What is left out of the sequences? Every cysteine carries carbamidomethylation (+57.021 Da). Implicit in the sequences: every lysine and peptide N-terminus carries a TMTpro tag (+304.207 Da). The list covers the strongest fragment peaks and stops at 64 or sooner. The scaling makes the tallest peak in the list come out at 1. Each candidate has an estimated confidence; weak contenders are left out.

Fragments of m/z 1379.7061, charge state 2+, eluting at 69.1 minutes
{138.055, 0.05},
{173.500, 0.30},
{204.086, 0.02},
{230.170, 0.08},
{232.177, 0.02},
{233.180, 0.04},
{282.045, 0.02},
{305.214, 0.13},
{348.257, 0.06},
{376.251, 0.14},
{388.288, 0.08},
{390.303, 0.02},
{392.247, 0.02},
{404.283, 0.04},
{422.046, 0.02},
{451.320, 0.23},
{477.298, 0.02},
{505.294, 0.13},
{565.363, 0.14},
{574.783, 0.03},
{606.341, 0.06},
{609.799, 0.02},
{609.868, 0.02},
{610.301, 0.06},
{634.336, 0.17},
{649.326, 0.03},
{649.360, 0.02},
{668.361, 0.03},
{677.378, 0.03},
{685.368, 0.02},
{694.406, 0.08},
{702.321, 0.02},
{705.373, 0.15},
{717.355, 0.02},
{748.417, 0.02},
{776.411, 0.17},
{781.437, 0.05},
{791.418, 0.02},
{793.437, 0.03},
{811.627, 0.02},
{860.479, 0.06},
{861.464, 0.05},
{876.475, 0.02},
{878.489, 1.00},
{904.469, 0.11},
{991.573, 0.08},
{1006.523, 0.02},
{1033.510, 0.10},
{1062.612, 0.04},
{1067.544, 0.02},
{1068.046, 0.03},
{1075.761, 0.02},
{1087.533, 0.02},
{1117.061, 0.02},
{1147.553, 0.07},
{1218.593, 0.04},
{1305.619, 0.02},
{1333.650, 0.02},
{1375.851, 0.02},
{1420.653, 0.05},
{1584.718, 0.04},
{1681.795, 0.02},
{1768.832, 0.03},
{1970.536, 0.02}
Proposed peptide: AEEAAQENASDYLAIPSENK (99%)
Calculated mass: 2757.3954 Da
Precursor error: +0.8 ppm
Matched intensity: 71%
Backbone bonds with an ion: 18 of 19
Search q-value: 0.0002
Source protein: Sodium channel regulatory subunit beta-3 (Scn3b, Q9JK00)
Organism: Rattus norvegicus
Observed mass: 2757.398 Da
Order taken from the database: Y12-L13
Identified fragments: cleaved tag at 305.214; a1 at 348.257; b1 at 376.251; y1 at 451.320; a2 at 477.298; b2 at 505.294; y2 at 565.363; a3 at 606.341; b3 at 634.336; y3-NH3 at 677.378; y3 at 694.406; b4 at 705.373; a5 at 748.417; b5 at 776.411; y4 at 781.437; y5-H2O at 860.479; y5-NH3 at 861.464; a6 at 876.475; y5 at 878.489; b6 at 904.469; y6 at 991.573; b7 at 1033.510; y7 at 1062.612; b8 at 1147.553; b9 at 1218.593; b10 at 1305.619; b11 at 1420.653

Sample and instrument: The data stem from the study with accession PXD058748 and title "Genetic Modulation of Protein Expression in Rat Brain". Material from Rattus norvegicus was analysed. The proteins had been digested by trypsin. The spectra come from Orbitrap Fusion, and fragmentation was by HCD.